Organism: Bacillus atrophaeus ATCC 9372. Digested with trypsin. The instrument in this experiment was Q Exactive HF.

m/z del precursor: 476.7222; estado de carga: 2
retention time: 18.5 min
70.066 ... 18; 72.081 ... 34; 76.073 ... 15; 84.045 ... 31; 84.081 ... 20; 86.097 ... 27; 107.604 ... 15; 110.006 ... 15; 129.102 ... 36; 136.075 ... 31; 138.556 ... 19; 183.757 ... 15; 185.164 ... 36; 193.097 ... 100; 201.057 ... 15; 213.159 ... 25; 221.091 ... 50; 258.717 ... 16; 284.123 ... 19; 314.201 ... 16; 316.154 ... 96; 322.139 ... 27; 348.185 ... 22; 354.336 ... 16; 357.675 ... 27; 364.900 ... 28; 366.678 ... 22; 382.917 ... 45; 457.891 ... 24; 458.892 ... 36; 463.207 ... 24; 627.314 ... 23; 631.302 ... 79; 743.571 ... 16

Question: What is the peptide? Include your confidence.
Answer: GYTPADSNK
Match probability: 99%

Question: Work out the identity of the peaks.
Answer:
a2	193.097
y6^2	316.154
y6	631.302
b2	221.091
y1-H2O	129.102
immonium Y	136.075
y7-H2O^2	357.675
b3	322.139
y7^2	366.678
y3	348.185
immonium K-NH3	84.081
internal PAD	284.123
immonium P	70.066

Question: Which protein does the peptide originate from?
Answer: DNA-directed RNA polymerase subunit alpha (rpoA, A0ABM5M3N7), residues 147 to 155.

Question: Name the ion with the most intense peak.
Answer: m/z: 193.097 | Ion: a2 | Description: the first 2 residues (GY), charge 1+, minus CO

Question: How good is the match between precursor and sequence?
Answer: Referenced to the computed m/z of 476.7222, the error is +0.1 ppm.

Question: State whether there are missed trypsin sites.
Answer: Missed cleavages: none.